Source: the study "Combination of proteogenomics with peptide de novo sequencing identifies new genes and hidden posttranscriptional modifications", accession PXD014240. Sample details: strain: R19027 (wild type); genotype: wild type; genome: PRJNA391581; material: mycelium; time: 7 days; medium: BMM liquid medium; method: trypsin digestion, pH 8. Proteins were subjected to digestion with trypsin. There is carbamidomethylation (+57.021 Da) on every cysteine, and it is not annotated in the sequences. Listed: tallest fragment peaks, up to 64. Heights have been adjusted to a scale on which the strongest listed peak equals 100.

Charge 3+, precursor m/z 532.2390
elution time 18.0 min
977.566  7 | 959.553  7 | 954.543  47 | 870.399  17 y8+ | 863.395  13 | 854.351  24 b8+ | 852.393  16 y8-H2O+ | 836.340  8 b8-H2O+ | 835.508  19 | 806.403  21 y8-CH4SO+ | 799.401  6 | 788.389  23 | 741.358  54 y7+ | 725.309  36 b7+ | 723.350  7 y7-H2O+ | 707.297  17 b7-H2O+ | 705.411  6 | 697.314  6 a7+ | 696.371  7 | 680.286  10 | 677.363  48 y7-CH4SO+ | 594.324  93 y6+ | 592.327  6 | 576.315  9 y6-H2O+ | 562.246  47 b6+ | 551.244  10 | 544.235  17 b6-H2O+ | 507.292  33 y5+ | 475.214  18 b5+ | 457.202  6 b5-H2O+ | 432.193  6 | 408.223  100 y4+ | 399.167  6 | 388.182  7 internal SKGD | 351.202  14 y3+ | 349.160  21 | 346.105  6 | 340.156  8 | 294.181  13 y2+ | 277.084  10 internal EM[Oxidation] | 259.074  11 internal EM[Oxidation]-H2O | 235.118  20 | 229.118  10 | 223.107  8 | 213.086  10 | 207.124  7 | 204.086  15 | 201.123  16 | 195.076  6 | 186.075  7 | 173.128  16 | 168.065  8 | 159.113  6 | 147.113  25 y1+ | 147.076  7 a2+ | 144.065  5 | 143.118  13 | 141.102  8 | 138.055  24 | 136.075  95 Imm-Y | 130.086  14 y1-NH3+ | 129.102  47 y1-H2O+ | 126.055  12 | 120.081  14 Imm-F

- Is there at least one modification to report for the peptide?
  Yes, it bears oxidation on M9.

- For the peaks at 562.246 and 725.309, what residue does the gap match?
  It works out to 163.063, which fits tyrosine (Y) (residue mass 163.063).

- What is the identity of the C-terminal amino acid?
  Lysine, i.e. K.

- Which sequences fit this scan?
  SSKGDSYEM[Oxidation]SVGGFK, 0.99